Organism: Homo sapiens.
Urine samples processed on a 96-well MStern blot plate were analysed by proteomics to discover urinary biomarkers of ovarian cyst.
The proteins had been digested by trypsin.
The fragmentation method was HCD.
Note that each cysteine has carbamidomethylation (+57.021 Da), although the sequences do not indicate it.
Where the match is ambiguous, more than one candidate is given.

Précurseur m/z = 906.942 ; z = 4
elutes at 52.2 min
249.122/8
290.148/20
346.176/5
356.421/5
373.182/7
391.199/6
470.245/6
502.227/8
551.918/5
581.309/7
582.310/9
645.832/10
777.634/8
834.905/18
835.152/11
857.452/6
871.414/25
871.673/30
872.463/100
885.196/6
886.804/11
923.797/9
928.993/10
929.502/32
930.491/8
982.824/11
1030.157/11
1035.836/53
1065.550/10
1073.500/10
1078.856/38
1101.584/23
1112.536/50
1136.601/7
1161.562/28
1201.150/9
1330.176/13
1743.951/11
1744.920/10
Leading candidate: AAFTECCQAADKAACLLPKLDELRDEGKASSAK, 0.90
Formula: C151H250N44O53S3
Calculated mass: 3623.7382 Da
Matched intensity: 57%
Protein match: Albumin (ALB, P02768)
Location: 187-219
Peak identities:
581.309 y11^2
645.832 y12^2 +E
1743.951 y16
872.463 y16^2
928.993 y17^2 +L
1065.550 y19^2 +CL
1136.601 y21^2 +AA
1035.836 y28^3
1078.856 y29^3 +E
1112.536 y30^3 +T
1161.562 y31^3 +F
290.148 b3 +AAF
391.199 b4 +T
373.182 b4-18
502.227 b5-18
249.122 int FT